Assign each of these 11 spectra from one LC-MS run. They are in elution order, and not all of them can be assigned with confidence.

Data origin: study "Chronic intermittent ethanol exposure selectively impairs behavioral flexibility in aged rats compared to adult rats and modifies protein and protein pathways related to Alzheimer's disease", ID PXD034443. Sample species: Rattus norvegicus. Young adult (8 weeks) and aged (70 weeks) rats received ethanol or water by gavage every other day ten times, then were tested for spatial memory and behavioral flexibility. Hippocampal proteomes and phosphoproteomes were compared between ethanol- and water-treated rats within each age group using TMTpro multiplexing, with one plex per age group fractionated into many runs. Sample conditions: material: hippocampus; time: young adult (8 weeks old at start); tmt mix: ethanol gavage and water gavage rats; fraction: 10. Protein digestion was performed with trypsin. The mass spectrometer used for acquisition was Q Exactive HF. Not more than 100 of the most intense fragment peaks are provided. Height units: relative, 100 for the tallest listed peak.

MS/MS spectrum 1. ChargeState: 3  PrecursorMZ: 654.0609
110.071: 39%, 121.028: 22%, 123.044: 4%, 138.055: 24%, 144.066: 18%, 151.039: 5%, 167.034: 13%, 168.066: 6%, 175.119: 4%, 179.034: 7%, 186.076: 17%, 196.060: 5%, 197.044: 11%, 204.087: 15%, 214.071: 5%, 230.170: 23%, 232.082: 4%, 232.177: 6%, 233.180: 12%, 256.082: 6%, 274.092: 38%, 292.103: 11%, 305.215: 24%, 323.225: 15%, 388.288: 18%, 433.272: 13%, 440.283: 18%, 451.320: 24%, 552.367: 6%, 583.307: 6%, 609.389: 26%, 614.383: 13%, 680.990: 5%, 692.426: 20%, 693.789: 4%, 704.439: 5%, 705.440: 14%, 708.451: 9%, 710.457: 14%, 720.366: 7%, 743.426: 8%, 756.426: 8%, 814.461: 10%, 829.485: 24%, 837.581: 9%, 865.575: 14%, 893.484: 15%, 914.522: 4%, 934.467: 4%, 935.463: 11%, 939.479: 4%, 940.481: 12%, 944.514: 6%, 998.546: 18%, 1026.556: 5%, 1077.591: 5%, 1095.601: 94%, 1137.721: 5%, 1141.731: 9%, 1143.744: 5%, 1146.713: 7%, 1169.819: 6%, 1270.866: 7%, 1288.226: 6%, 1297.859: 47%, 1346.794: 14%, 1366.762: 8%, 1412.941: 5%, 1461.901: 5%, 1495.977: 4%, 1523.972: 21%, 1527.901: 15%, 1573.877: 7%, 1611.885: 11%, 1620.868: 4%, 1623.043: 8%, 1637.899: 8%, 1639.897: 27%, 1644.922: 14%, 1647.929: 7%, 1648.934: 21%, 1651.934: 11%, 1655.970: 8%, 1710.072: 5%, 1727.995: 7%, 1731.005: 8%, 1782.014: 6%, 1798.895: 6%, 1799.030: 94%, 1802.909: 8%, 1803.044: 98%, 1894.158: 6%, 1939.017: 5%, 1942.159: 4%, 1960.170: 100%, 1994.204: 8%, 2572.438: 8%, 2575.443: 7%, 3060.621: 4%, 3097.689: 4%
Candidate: [TMTpro]-QK[TMTpro]PPSAEYK[TMTpro] (secure)
Modifications: a TMTpro tag on the N-terminus, a TMTpro tag on K2 and a TMTpro tag on K9
Backbone bonds with an ion: 7 of 8
Protein's organism: Rattus norvegicus
Precursor neutral mass: 1959.161 Da
Marked peaks: 305.215 cleaved tag, 433.272 b1, 451.320 y1, 614.383 y2, 743.426 y3, 814.461 y4, 837.581 a2, 865.575 b2, 998.546 y6, 1077.591 y7-H2O, 1095.601 y7, 1146.713 b5, 1346.794 b7, 1527.901 y8, 1960.170 precursor

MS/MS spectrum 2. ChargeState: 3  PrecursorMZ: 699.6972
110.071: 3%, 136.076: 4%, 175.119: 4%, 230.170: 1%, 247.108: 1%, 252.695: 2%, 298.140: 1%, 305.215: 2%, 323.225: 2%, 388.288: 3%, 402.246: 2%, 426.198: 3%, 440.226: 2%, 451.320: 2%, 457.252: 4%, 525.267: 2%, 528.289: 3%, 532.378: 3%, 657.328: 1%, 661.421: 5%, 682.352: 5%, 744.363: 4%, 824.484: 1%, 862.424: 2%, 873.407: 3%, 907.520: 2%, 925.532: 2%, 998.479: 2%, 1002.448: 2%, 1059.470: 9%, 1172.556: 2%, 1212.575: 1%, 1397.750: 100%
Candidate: K[TMTpro]VEYTLGEESEAPGQR (favoured) or [TMTpro]-KVEYTLGEESEAPGQR (outside chance)
These differ only in where the modification sits.
Precursor neutral mass: 2096.070 Da
Marked peaks under the best match: 136.076 imm Y, 175.119 y1, 298.140 internal EAP, 305.215 cleaved tag, 440.226 y4-NH3, 457.252 y4, 528.289 y5, 532.378 b2, 657.328 y6, 661.421 b3, 744.363 y7, 824.484 b4, 873.407 y8, 907.520 b5-H2O, 925.532 b5, 1002.448 y9, 1059.470 y10, 1172.556 y11

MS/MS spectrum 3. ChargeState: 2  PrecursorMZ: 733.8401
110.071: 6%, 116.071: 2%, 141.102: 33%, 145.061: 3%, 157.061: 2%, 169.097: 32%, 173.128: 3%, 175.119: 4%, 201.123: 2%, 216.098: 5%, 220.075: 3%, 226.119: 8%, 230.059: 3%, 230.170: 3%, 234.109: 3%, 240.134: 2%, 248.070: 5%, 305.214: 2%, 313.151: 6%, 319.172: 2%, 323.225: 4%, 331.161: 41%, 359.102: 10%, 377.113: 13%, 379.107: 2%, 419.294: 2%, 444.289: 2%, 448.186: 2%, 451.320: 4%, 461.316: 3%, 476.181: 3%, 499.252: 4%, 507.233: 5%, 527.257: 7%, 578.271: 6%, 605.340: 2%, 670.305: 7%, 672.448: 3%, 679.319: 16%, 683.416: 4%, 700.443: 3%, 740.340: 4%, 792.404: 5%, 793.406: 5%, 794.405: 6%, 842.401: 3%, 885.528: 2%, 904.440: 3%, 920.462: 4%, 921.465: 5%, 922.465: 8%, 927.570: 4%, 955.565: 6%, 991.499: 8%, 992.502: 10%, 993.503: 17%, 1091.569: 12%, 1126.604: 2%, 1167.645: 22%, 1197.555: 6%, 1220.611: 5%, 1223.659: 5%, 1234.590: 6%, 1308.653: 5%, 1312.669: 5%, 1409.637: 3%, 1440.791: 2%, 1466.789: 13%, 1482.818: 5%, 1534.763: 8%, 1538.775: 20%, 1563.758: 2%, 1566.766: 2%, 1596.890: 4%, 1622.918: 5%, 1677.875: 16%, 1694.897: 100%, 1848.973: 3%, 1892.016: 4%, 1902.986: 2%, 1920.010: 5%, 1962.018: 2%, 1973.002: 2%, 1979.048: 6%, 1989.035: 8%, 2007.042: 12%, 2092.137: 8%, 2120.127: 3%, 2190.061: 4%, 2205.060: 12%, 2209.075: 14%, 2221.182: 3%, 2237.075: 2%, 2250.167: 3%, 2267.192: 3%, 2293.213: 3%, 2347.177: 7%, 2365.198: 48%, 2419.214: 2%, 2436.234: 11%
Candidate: C[Carbamidomethyl]SEVAQLTAGMSGR (secure)
Modifications: carbamidomethylation on C1
Backbone bonds with an ion: 10 of 13
Protein's organism: Rattus norvegicus
Precursor neutral mass: 1465.666 Da
Marked peaks: 175.119 y1, 220.075 a2, 230.059 b2-H2O, 248.070 b2, 319.172 y3, 331.161 y7-H2O++, 359.102 b3-H2O, 377.113 b3, 448.186 a4, 476.181 b4, 507.233 y5, 578.271 y6, 679.319 y7, 792.404 y8, 793.406 y8 isotope, 920.462 y9, 991.499 y10

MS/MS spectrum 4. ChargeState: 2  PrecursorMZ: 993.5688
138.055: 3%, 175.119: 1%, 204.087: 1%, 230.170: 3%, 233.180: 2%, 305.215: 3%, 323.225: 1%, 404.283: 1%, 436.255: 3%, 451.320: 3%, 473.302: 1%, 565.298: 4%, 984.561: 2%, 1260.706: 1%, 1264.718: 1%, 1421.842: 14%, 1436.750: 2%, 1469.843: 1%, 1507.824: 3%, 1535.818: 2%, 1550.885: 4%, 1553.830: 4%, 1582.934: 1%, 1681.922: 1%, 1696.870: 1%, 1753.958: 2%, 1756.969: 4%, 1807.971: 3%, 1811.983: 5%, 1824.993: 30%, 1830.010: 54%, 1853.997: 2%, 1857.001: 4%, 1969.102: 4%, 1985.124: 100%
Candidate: unknown
Precursor neutral mass: 1985.123 Da

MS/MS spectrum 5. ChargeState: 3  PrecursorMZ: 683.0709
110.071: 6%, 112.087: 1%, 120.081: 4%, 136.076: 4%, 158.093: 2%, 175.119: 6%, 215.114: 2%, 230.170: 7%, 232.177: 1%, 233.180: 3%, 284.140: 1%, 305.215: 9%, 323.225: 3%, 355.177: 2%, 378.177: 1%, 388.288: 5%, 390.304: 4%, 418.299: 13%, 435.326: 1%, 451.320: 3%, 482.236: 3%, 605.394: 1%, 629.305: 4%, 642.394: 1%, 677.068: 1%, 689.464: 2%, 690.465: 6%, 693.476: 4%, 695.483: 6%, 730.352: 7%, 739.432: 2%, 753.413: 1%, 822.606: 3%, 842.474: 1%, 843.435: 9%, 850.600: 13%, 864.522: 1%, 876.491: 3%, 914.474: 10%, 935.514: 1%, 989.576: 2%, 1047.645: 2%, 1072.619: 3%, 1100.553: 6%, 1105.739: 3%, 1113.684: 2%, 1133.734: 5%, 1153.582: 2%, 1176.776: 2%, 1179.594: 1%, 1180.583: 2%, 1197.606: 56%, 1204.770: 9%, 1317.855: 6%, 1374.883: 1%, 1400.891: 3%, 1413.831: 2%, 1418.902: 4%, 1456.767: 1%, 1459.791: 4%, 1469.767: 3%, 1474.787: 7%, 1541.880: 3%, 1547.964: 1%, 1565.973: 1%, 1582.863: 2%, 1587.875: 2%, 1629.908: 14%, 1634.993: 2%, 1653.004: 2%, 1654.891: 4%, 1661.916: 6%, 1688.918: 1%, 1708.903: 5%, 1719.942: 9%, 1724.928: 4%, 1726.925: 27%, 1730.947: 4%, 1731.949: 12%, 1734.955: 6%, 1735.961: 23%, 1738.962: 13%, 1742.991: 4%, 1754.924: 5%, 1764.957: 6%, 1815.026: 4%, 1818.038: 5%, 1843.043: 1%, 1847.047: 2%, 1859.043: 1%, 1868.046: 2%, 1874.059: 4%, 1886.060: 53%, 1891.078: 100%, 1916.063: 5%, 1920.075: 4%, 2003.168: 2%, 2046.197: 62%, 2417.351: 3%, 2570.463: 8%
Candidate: [TMTpro]-LK[TMTpro]PWALTFSYGR (secure)
Modifications: a TMTpro tag on the N-terminus and a TMTpro tag on K2
Backbone bonds with an ion: 10 of 11
Precursor neutral mass: 2046.191 Da
Marked peaks: 112.087 imm R-NH3, 120.081 imm F, 136.076 imm Y, 158.093 y1-NH3, 175.119 y1, 215.114 y2-NH3, 305.215 cleaved tag, 355.177 internal PWA, 378.177 y3-NH3, 390.304 a1, 418.299 b1, 482.236 y4, 629.305 y5, 677.068 precursor-H2O+++, 730.352 y6, 822.606 a2, 843.435 y7, 850.600 b2, 914.474 y8, 1100.553 y9, 1105.739 a4, 1133.734 b4, 1176.776 a5, 1179.594 y10-H2O, 1180.583 y10-NH3, 1197.606 y10, 1204.770 b5, 1317.855 b6, 1400.891 b7-H2O, 1418.902 b7, 1547.964 b8-H2O, 1565.973 b8, 1629.908 y11, 1634.993 b9-H2O, 1653.004 b9

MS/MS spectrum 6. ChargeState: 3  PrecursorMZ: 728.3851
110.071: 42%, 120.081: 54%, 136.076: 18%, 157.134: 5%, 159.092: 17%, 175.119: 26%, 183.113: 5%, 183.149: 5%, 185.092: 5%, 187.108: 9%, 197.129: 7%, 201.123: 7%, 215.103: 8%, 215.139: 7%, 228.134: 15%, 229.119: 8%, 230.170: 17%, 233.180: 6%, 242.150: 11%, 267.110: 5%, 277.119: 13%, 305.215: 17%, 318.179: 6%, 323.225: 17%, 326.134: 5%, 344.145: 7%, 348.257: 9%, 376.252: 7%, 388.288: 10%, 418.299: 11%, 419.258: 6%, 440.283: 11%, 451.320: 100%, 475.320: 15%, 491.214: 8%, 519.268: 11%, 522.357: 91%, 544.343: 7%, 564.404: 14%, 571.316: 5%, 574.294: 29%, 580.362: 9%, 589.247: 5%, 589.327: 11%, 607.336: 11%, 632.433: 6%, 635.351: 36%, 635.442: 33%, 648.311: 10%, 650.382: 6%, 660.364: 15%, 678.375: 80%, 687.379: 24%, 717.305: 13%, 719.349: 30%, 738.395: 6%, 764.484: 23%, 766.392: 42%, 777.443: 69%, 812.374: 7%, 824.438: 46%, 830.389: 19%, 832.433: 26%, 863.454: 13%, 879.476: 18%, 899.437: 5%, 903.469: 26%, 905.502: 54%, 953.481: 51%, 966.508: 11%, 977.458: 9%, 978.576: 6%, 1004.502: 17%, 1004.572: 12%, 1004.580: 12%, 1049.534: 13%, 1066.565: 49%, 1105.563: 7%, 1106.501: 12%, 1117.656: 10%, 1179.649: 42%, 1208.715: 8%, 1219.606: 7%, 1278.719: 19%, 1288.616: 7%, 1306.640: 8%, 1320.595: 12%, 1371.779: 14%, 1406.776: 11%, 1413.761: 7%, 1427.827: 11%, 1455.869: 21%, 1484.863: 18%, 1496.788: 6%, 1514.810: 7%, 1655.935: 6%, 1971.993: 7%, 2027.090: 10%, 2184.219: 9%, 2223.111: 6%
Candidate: LQSSDGEIFEVDVEIAK[TMTpro] (secure)
Modifications: a TMTpro tag on K17
Backbone bonds with an ion: 11 of 16
Precursor neutral mass: 2182.133 Da
Marked peaks: 120.081 imm F, 242.150 b2, 305.215 cleaved tag, 326.134 internal EVD-H2O, 344.145 internal EVD, 451.320 y1, 491.214 internal FEVD, 522.357 y2, 635.442 y3, 717.305 b7, 764.484 y4, 812.374 b8-H2O, 830.389 b8, 977.458 b9, 978.576 y6, 1106.501 b10, 1320.595 b12

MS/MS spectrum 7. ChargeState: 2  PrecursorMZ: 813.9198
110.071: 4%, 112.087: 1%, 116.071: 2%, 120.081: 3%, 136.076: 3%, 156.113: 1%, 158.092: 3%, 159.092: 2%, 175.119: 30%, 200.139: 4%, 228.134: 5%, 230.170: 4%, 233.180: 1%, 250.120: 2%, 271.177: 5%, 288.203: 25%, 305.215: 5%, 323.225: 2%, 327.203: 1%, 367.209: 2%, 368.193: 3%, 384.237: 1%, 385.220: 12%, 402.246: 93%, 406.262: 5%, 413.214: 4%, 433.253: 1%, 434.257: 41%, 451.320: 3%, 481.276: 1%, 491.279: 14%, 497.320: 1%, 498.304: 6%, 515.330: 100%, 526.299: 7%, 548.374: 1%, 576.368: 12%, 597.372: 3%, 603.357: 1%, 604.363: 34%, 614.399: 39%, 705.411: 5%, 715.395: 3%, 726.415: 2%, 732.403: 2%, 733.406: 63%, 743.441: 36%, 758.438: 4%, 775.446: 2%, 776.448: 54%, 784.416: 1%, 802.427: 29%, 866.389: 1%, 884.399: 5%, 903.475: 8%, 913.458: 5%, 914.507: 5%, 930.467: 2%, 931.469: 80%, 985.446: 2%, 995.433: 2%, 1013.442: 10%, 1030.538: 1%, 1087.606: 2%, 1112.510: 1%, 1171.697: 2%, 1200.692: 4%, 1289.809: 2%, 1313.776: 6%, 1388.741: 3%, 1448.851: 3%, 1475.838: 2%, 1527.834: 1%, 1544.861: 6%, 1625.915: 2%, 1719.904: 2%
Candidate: [TMTpro]-EGIEC[Trioxidation]EVINLR (probable)
Modifications: a TMTpro tag on the N-terminus and trioxidation on C5
Backbone bonds with an ion: 10 of 10
Protein's organism: Rattus norvegicus
Precursor neutral mass: 1625.825 Da
Marked peaks: 112.087 imm R-NH3, 158.092 y1-NH3, 175.119 y1, 200.139 internal IN-CO, 228.134 internal IN, 271.177 y2-NH3, 288.203 y2, 305.215 cleaved tag, 327.203 internal VIN, 384.237 y3-H2O, 385.220 y3-NH3, 402.246 y3, 406.262 a1, 434.257 b1, 491.279 b2, 497.320 y4-H2O, 498.304 y4-NH3, 515.330 y4, 576.368 a3, 597.372 y5-NH3, 604.363 b3, 614.399 y5, 705.411 a4, 715.395 b4-H2O, 726.415 y6-NH3, 733.406 b4, 743.441 y6, 866.389 b5-H2O, 884.399 b5, 985.446 a6, 995.433 b6-H2O, 1013.442 b6, 1112.510 b7

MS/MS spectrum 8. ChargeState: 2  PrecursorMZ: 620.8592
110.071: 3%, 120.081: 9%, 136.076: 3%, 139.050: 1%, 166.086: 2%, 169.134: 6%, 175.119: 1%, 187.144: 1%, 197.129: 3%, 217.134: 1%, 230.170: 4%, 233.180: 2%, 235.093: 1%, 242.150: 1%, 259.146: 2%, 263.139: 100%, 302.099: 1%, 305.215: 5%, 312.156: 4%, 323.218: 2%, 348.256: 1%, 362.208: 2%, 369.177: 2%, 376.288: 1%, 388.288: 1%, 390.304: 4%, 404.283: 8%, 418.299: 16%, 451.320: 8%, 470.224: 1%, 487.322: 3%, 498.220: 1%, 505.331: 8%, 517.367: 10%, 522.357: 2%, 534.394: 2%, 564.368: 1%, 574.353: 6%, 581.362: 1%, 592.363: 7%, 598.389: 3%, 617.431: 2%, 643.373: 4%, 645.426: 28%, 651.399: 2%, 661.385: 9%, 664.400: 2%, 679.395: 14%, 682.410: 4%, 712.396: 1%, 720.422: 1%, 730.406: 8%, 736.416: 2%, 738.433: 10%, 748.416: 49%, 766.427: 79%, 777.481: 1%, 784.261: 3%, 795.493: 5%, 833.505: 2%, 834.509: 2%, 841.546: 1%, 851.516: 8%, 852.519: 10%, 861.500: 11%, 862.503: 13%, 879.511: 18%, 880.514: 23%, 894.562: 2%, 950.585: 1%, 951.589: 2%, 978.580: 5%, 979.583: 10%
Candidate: [TMTpro]-LSSSSIVPF (secure)
Modifications: a TMTpro tag on the N-terminus
Backbone bonds with an ion: 8 of 8
Protein's organism: Rattus norvegicus
Precursor neutral mass: 1239.704 Da
Marked peaks: 120.081 imm F, 166.086 y1, 169.134 internal VP-CO, 197.129 internal VP, 263.139 y2, 305.215 cleaved tag, 362.208 y3, 390.304 a1, 418.299 b1, 487.322 b2-H2O, 505.331 b2, 564.368 a3, 574.353 b3-H2O, 592.363 b3, 651.399 a4, 661.385 b4-H2O, 679.395 b4, 738.433 a5, 748.416 b5-H2O, 766.427 b5, 851.516 a6, 861.500 b6-H2O, 879.511 b6, 950.585 a7, 978.580 b7

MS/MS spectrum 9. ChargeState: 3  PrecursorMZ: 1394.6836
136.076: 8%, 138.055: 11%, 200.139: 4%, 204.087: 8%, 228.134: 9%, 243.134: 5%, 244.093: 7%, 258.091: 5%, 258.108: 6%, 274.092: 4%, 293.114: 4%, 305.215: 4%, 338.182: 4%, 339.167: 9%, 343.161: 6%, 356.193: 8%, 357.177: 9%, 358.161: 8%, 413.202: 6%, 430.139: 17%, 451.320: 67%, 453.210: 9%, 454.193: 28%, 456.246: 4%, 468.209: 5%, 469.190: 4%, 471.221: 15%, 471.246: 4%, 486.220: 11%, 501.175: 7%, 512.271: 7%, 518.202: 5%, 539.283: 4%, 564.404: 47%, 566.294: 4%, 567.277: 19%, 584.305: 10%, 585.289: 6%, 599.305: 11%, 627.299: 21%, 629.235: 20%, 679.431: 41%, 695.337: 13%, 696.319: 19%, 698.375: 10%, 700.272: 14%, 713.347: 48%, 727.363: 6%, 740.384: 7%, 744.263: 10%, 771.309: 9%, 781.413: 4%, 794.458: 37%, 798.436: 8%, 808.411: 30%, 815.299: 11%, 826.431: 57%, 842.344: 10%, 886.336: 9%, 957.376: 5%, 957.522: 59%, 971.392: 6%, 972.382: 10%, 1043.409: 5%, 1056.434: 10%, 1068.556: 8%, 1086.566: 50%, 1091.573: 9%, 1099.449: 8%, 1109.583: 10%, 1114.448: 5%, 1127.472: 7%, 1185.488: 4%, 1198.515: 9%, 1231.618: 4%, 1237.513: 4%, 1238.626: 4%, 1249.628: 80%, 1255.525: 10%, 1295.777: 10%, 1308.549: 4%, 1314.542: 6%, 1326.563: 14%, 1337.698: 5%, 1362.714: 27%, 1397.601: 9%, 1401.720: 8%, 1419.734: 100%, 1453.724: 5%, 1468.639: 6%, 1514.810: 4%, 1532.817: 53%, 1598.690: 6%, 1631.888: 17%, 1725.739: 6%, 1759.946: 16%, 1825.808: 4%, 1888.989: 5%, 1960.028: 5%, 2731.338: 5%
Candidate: QVQDLELPSVEVDPC[Carbamidomethyl]GDAQAAAEGAVLGLYEYDDLK[TMTpro] (secure)
Modifications: carbamidomethylation on C15 and a TMTpro tag on K36
Backbone bonds with an ion: 23 of 35
Protein's organism: Rattus norvegicus
Precursor neutral mass: 4181.029 Da
Marked peaks: 136.076 imm Y, 200.139 a2, 228.134 b2, 243.134 internal LE, 244.093 internal QD, 258.091 internal PC[Carbamidomethyl], 258.108 internal AEG, 293.114 internal YE, 305.215 cleaved tag, 338.182 b3-H2O, 339.167 b3-NH3, 343.161 internal VQD, 356.193 b3, 357.177 internal QDL, 358.161 internal DLE, 413.202 internal PSVE, 430.139 internal DPC[Carbamidomethyl]G, 451.320 y1, 453.210 b4-H2O, 454.193 b4-NH3, 456.246 internal VQDL, 471.221 b4, 471.246 internal DLEL, 486.220 internal QDLE, 501.175 internal PC[Carbamidomethyl]GDA, 512.271 internal PSVEV, 564.404 y2, 566.294 b5-H2O, 567.277 b5-NH3, 584.305 b5, 627.299 internal PSVEVD, 629.235 internal PC[Carbamidomethyl]GDAQ, 679.431 y3, 695.337 b6-H2O, 696.319 b6-NH3, 713.347 b6, 794.458 y4, 798.436 a7, 826.431 b7, 957.522 y5, 1068.556 y6-H2O, 1086.566 y6, 1091.573 b10-H2O, 1109.583 b10, 1231.618 y7-H2O, 1238.626 b11, 1249.628 y7, 1337.698 b12, 1362.714 y8, 1401.720 y9-H2O, 1419.734 y9, 1514.810 y10-H2O, 1532.817 y10, 1631.888 y11, 1759.946 y13, 1888.989 y14, 1960.028 y15

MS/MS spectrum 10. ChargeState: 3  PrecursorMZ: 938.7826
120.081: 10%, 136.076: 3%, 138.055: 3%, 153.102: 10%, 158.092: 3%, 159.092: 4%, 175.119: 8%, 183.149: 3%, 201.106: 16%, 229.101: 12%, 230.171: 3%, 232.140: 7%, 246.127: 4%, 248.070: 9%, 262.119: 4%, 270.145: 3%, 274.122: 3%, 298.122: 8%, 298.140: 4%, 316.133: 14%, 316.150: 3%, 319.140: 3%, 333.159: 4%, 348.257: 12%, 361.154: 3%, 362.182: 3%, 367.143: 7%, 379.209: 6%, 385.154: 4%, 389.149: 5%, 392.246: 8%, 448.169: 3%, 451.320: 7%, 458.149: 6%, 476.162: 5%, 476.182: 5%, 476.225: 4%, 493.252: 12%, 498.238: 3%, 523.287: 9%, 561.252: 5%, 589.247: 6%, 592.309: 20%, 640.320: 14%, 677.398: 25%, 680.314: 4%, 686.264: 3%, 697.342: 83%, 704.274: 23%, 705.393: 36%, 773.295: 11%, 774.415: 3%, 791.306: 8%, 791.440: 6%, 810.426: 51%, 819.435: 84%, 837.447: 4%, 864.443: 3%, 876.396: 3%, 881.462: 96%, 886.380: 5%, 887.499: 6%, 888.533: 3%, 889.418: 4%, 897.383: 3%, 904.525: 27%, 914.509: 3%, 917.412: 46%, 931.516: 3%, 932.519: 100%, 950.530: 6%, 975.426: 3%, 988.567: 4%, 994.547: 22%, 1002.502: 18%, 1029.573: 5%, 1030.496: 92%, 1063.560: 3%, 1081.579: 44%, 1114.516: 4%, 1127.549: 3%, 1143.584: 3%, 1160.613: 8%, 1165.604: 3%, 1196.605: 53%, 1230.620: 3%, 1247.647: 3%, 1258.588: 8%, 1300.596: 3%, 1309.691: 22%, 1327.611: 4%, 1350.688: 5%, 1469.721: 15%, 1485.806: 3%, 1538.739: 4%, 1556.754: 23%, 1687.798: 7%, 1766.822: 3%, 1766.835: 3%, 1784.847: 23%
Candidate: [TMTpro]-SMS[Phospho]INLPMSC[Carbamidomethyl]LDSIALGFNFGR (secure)
Modifications: a TMTpro tag on the N-terminus, phosphorylation on S3 and carbamidomethylation on C10
Backbone bonds with an ion: 19 of 21
Protein's organism: Rattus norvegicus
Precursor neutral mass: 2813.326 Da
Marked peaks: 120.081 imm F, 158.092 y1-NH3, 175.119 y1, 201.106 internal PM-CO, 229.101 internal PM, 232.140 y2, 246.127 internal C[Carbamidomethyl]L-CO, 248.070 internal SC[Carbamidomethyl], 262.119 internal FN, 274.122 internal C[Carbamidomethyl]L, 298.122 internal PMS-H2O, 298.140 internal LDS-H2O, 316.133 internal PMS, 316.150 internal LDS, 319.140 internal GFN, 361.154 internal SC[Carbamidomethyl]L, 362.182 y3-NH3, 379.209 y3, 389.149 internal C[Carbamidomethyl]LD, 392.246 b1, 476.162 internal PMSC[Carbamidomethyl], 476.182 internal SC[Carbamidomethyl]LD, 476.225 y4-NH3, 493.252 y4, 523.287 b2, 589.247 internal PMSC[Carbamidomethyl]L, 592.309 b3-H3PO4, 640.320 y5, 680.314 y6-NH3, 697.342 y6, 704.274 internal PMSC[Carbamidomethyl]LD, 705.393 b4-H3PO4, 810.426 y7, 819.435 b5-H3PO4, 864.443 y8-NH3, 881.462 y8, 889.418 a5, 917.412 b5, 932.519 b6-H3PO4, 994.547 y9, 1002.502 a6, 1029.573 b7-H3PO4, 1030.496 b6, 1063.560 y10-H2O, 1081.579 y10, 1127.549 b7, 1160.613 b8-H3PO4, 1196.605 y11, 1247.647 b9-H3PO4, 1258.588 b8, 1309.691 y12, 1327.611 b9-H2O, 1469.721 y13, 1538.739 y14-H2O, 1556.754 y14, 1687.798 y15, 1766.835 y16-H2O, 1784.847 y16

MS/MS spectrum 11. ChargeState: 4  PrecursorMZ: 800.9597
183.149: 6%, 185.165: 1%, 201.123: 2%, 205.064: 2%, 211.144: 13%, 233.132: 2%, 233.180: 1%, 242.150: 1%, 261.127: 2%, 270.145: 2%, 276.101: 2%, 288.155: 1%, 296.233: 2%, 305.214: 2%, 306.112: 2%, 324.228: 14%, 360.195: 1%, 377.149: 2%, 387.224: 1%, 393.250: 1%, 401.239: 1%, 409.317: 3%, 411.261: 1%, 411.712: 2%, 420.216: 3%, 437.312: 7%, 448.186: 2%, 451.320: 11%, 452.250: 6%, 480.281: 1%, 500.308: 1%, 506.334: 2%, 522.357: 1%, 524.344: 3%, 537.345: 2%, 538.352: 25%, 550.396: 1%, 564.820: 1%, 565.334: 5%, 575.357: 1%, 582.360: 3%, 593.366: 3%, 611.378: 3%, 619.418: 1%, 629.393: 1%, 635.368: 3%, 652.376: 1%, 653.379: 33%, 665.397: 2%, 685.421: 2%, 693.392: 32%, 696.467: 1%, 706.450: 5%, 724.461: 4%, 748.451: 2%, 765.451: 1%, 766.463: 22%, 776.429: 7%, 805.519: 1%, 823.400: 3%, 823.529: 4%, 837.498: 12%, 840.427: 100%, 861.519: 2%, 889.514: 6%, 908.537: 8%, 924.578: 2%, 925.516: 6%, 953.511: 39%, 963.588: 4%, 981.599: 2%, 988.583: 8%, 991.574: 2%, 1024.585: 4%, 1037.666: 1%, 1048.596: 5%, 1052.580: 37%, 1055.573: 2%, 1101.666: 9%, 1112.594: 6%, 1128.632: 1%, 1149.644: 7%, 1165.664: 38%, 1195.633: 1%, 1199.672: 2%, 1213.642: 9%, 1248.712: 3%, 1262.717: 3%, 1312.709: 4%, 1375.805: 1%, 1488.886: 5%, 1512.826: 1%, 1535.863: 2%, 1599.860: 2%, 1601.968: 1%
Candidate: [TMTpro]-M[Dioxidation]LQMLVLPLIISSLVTGM[Oxidation]AALDSK[TMTpro] (favoured) or [TMTpro]-MLQM[Dioxidation]LVLPLIISSLVTGM[Oxidation]AALDSK[TMTpro] (outside chance)
These differ only in where the modification sits.
Protein's organism: Rattus norvegicus
Precursor neutral mass: 3199.810 Da
Marked peaks under the best match: 183.149 internal LP-CO, 201.123 internal IS, 205.064 internal GM[Oxidation], 211.144 internal LP, 242.150 internal LQ, 270.145 internal ISS-H2O, 276.101 internal GM[Oxidation]A, 288.155 internal ISS, 305.214 cleaved tag, 306.112 internal TGM[Oxidation], 324.228 internal LPL, 377.149 internal TGM[Oxidation]A, 387.224 internal SSLV, 401.239 internal IISS, 437.312 internal LPLI, 451.320 y1, 524.344 internal PLIIS, 538.352 y2, 611.378 internal PLIISS, 635.368 y3-H2O, 653.379 y3, 748.451 y4-H2O, 766.463 y4, 823.400 b4-NH3, 837.498 y5, 840.427 b4, 908.537 y6, 925.516 a5, 953.511 b5, 991.574 y7-CH4SO, 1024.585 a6, 1048.596 y8-CH4SO, 1052.580 b6, 1055.573 y7, 1112.594 y8, 1149.644 y9-CH4SO, 1165.664 b7, 1195.633 y9-H2O, 1213.642 y9, 1248.712 y10-CH4SO, 1262.717 b8, 1312.709 y10, 1375.805 b9, 1488.886 b10, 1512.826 y12, 1535.863 y13-CH4SO, 1599.860 y13, 1601.968 b11